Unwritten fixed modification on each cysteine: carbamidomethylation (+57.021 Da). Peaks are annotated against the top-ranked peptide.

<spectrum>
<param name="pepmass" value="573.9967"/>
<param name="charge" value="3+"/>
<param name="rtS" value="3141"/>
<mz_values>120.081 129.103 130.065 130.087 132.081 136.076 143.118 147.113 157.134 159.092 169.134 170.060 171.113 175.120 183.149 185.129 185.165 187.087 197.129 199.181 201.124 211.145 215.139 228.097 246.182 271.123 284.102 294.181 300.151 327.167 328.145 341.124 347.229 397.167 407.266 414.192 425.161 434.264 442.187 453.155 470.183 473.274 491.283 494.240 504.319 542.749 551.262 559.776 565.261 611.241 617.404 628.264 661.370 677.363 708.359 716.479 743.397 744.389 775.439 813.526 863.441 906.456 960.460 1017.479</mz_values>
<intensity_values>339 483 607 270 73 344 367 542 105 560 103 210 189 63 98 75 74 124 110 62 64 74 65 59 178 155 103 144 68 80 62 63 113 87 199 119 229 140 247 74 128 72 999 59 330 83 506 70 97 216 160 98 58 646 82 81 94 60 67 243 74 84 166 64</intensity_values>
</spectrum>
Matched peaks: no assignments
Candidate: no confident match
Neutral mass: 1718.968 Da

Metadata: For digestion, trypsin was used.